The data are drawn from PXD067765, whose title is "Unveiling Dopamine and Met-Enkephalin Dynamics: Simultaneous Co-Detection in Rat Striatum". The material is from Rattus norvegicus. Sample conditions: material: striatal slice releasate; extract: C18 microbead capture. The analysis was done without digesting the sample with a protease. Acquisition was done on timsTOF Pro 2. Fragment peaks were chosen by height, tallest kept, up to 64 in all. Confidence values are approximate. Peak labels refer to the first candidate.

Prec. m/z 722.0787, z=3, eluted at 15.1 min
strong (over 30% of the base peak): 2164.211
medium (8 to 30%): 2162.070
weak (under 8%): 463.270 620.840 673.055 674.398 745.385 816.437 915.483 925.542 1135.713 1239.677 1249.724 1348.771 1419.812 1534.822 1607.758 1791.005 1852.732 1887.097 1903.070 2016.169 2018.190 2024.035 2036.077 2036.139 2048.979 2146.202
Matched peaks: y6 at 745.39; y7 +A at 816.44; y8 +V at 915.48; y11 +PLN at 1239.68; y19 at 2036.14; b9 at 925.54; b9++ at 463.27; b11 +PL at 1135.71; b12 +N at 1249.72; b13 +V at 1348.77; b14 +A at 1419.81; b15 +D at 1534.82; b17 +QK at 1791.01; y19-H2O at 2018.19; b18-NH3 at 1887.10; precursor at 2164.21
Shortlist:
* KKESKGPVAPLNVADQKLLE (confidence 90%)
Mods: none | Molecular formula: C96H166N26O30 | Theoretical neutral mass: 2163.2263 Da | Precursor mass error: -5.6 ppm | Matched intensity: 77% | Neutral mass: 2163.214 Da | Order not shown by the fragments: K2-A9, P10-L11, Q16-K17, L18-E20